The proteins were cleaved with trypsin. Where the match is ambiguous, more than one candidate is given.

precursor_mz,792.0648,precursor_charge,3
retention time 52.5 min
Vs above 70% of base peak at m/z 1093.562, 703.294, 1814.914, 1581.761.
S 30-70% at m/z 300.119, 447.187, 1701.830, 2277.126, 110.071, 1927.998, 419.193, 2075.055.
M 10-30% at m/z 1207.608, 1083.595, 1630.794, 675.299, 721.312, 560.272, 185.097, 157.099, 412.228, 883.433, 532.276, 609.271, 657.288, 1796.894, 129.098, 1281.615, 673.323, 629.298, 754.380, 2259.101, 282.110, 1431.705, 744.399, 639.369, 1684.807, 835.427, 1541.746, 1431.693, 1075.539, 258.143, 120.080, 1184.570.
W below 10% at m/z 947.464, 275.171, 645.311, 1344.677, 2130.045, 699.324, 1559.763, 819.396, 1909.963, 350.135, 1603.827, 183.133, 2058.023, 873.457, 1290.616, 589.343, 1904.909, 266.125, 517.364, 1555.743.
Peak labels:
1093.562  y9
1814.914  y16
300.119  b3
447.187  b4
1701.830  y15
2277.126  y20
110.071  immonium H
1927.998  y17
419.193  a4
2075.055  y18
1207.608  y10
1630.794  y14
560.272  b5
157.099  a2
412.228  y3
883.433  y7
532.276  a5
1796.894  y16-H2O
1281.615  b12
754.380  y6
2259.101  y20-H2O
282.110  b3-H2O
744.399  b7
1684.807  y15-NH3
1541.746  y13-H2O
1431.693  y12
258.143  y2-NH3
120.080  immonium F
275.171  y2
1344.677  y11
1559.763  y13
350.135  SDF internal
2058.023  y18-NH3
266.125  HQ internal
Peptide candidates:
* PSDFILAAQSHNPIEDNLHQK (high, 99%)
Modifications: none
Calculated mass: 2373.1713 Da
Error: +0.5 ppm
Bonds covered: 15 of 20
Measured neutral mass: 2373.173 Da